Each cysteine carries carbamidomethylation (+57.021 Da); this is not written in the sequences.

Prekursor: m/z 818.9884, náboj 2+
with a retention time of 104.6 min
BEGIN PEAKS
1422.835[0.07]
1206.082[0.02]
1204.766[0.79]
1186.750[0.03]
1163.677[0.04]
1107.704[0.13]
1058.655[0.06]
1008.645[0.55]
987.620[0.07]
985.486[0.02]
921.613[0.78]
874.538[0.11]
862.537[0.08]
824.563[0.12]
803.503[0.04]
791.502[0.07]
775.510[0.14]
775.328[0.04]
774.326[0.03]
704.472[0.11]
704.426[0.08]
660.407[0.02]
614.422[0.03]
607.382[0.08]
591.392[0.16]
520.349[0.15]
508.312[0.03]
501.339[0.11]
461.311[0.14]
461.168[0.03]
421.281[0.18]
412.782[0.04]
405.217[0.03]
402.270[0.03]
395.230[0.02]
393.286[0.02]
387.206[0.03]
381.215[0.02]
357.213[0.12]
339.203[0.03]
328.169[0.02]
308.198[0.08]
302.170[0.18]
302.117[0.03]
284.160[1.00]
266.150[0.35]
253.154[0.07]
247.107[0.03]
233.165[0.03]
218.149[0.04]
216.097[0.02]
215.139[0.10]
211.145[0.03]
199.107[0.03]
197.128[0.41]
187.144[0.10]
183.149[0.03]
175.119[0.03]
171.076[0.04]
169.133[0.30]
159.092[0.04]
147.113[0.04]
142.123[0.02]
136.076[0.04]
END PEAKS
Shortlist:
  ITSMPVSPPLIVALAK	0.99
PTMs: none; Precursor error: -0.7 ppm; Bonds covered: 12 of 15; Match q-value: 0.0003; Protein's organism: Cajanus cajan; Order not fixed by the main ion series: I1-T2, P9-L10, A13-L14
Fragment annotation: y1 147.113; y2 218.149; y4 402.270; y5 501.339; y6 614.422; y8 824.563; y8²⁺ 412.782; y9 921.613; y9²⁺ 461.311; y10 1008.645; y11 1107.704; y12 1204.766; y14 1422.835; b2 215.139; b3 302.170; y12-H2O 1186.750; b2-H2O 197.128; b3-H2O 284.160; a2 187.144; int PL-CO 183.149; int PL 211.145; int PPL 308.198; int MPV 328.169; int PVSP 381.215; int SPPL 395.230; int PPLI 421.281; int PPLIV 520.349

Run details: Origin (species): Cajanus cajan. The digest was prepared with trypsin. Acquisition instrument: Q Exactive HF.